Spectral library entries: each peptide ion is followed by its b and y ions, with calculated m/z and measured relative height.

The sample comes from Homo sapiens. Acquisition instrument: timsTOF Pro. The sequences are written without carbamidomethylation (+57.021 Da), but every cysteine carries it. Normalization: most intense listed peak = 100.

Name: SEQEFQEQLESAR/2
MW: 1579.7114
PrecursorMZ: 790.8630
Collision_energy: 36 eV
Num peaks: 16
333.188 52 y3
345.140 71 b3
462.231 53 y4
474.183 28 b4
575.315 51 y5
621.251 62 b5
703.373 100 y6
749.310 41 b6
832.416 65 y7
878.353 28 b7
960.474 92 y8
1006.411 25 b8
1107.543 76 y9
1119.495 31 b9
1236.585 16 y10
1364.644 32 y11

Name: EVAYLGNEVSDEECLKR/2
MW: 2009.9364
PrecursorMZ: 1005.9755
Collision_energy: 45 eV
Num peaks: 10
300.155 100 b3
576.303 83 b5
576.329 73 y4
834.414 95 y6
949.441 31 y7
975.478 77 b9
1036.473 84 y8
1135.541 36 y9
1435.622 88 b13
1435.648 56 y12

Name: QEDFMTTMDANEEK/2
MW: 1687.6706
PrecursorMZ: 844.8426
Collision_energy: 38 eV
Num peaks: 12
258.108 57 b2
276.155 73 y2
373.135 98 b3
520.204 81 b4
590.278 33 y5
651.244 100 b5
705.305 39 y6
752.292 14 b6
836.345 88 y7
937.393 29 y8
1038.441 50 y9
1169.481 19 y10

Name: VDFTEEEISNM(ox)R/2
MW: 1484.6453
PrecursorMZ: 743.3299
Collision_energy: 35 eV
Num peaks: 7
362.171 53 b3
523.229 67 y4
636.313 95 y5
765.356 100 y6
894.399 83 y7
1023.441 35 y8
1124.489 50 y9

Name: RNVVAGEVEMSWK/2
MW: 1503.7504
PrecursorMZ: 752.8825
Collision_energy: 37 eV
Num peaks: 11
333.192 100 y2
420.224 59 y3
540.325 77 b5
551.265 42 y4
597.347 60 b6
726.389 78 b7
825.458 70 b8
954.500 76 b9
1085.541 23 b10
1172.573 50 b11
1348.657 9 y12